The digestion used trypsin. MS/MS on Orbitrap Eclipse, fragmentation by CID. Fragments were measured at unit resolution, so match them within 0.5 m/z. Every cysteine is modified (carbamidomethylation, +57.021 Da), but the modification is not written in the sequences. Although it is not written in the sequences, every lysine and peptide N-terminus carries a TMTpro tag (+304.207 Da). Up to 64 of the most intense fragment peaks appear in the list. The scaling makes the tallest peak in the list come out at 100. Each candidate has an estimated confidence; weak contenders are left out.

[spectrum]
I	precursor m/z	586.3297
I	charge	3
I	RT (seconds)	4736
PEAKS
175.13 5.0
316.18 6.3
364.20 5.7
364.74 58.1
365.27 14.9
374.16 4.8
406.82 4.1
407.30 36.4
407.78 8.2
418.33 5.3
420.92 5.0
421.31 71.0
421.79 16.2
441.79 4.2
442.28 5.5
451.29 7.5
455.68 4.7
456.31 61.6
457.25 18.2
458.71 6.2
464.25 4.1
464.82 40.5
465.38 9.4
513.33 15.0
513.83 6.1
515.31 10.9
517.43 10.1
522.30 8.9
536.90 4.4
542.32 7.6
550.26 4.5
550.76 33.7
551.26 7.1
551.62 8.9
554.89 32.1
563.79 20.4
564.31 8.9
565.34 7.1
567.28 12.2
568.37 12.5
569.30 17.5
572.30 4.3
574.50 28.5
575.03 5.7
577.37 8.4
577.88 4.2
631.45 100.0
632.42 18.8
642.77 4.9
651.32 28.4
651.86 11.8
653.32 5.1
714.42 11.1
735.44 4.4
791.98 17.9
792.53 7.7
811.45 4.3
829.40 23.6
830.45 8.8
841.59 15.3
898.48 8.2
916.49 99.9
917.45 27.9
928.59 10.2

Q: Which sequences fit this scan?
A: LVNPLSDEEPALR 90%; alternatively LVNPISDEEPALR 5%

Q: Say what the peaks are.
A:
b3 631.45
y8 916.49
b5++ 421.31
y4 456.31
b4++ 364.74
b6++ 464.82
y10-H2O++ 554.89
b9++ 651.32
y8 M+1 917.45
y7 829.40
y10++ 563.79
b3 M+1 632.42
y4 M+1 457.25
b12++ 791.98
b5 841.59
b7-H2O++ 513.33
y5-NH3 568.37
y5-H2O 567.28
y6 714.42
y9++ 515.31
b6 928.59
b2 517.43
b7++ 522.30
y7 M+1 830.45
y8-H2O 898.48
y8++ 458.71
b1 418.33
y1 175.13
b11++ 735.44
y7-H2O 811.45
b8-H2O++ 577.88

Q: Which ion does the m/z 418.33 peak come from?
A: The peak at m/z 418.33 is b1: the first residue (L), charge 1+.

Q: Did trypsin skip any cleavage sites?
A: No site was missed.